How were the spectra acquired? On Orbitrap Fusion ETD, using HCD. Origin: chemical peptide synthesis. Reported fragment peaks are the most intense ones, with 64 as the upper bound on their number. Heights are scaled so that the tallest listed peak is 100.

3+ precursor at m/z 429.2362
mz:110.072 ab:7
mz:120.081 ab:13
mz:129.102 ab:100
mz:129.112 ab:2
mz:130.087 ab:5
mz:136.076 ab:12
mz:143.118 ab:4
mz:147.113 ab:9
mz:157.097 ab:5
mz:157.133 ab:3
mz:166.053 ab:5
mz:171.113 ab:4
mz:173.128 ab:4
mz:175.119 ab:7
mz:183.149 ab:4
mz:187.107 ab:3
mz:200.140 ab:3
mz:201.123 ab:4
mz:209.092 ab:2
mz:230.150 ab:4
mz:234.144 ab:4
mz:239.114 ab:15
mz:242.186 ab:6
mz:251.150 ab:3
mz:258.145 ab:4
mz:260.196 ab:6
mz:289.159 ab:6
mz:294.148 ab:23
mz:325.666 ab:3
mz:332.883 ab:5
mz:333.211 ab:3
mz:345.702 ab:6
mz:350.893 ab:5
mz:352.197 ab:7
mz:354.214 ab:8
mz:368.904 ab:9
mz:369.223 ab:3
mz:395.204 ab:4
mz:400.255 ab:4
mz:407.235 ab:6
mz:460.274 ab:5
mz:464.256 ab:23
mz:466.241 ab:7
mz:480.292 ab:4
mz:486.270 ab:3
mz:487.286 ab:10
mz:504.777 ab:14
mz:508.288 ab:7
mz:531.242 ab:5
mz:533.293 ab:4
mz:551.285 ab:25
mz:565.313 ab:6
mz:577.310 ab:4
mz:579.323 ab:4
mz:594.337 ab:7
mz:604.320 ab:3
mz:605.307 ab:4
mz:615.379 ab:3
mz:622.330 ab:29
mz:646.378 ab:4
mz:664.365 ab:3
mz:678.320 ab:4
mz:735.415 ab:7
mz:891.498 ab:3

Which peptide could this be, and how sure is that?
GVTHLNISGLKM(ox)
Probability: 99%

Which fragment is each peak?
y1 166.053; y2 294.148; y3 407.235; y4 464.256; y5 551.285; y6 664.365; y8 891.498; y10++ 565.313; b2 157.097; b3 258.145; b4 395.204; b5 508.288; b6 622.330; b7 735.415; y4-CH4SO 400.255; y5-CH4SO 487.286; b6-H2O 604.320; b6-NH3 605.307; a2 129.102; a3 230.150; a5 480.292; a6 594.337; internal GL-CO 143.118; internal GL 171.113; internal VT-CO 173.128; internal VT 201.123; internal TH 239.114; internal LK 242.186; internal HL 251.150; internal THL 352.197; internal THLN 466.241; H immonium 110.072

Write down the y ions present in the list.
y1, y2, y3, y4, y5, y6, y8 and y10.

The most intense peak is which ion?
m/z 129.102, ion a2, the first 2 residues (GV), charge 1+, minus CO.

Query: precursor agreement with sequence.
Since the calculated m/z is 429.2359, the error works out to +0.6 ppm.